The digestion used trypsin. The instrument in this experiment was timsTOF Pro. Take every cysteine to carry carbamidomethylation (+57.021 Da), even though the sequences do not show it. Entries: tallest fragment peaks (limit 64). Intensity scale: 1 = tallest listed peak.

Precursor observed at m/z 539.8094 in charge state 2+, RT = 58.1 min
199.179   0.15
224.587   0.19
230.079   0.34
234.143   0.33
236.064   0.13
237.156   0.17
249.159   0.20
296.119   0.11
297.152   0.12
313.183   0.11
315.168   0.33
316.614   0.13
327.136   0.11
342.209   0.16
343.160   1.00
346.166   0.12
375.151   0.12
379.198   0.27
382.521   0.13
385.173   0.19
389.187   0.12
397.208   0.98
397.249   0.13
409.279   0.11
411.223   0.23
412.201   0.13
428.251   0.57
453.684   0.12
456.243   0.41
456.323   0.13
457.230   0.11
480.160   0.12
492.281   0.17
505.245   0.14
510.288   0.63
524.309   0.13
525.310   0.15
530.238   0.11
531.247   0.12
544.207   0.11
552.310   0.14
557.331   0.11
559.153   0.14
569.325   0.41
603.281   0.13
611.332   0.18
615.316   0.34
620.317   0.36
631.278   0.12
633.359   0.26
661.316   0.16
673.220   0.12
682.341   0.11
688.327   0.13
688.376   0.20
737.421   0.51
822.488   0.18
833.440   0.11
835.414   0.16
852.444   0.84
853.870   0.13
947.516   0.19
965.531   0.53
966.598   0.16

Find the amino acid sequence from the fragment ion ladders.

From precursor m/z 539.8094 and charge 2+, the neutral mass comes to 1077.604 Da.

y ions in order from the C-terminus, measured from water plus a proton (19.018):
y2 234.143: +215.125 = possibly K + S (order not shown)
y3 397.208: +163.065 = Y
y4 510.288: +113.080 = L/I
y6 737.421: +227.133 = possibly A + R, or L/I + N, or Q + V (order not shown)
y7 852.444: +115.023 = D
y8 965.531: +113.087 = L/I
Difference between MH+ and the last y ion: 113.08 = L/I

b fragments, read from the N-terminus, starting with one proton (1.007):
b(n) 456.243: +455.236 = a gap of unknown composition
b(n) 569.325: +113.082 = L/I

Joining the ladders at b 456.243 and y 737.421: 114.05 = N

So far the sequence reads LLDNLLY<215.125>, with masses in place of the unread parts. Any L could be I.

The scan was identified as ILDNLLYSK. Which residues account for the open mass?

SK weighs 215.127, for the gap of 215.125.
Its calculated mass is 1077.607 Da, and the precursor gives 1077.604.

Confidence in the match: 99%
What each peak is:
343.160,internal LDN
397.208,y3
852.444,y7
510.288,y4
428.251,a4
965.531,y8
737.421,y6
569.325,b5
456.243,b4
234.143,y2
379.198,y3-H2O
947.516,y8-H2O
492.281,y4-H2O
835.414,y7-NH3
199.179,a2
552.310,b5-NH3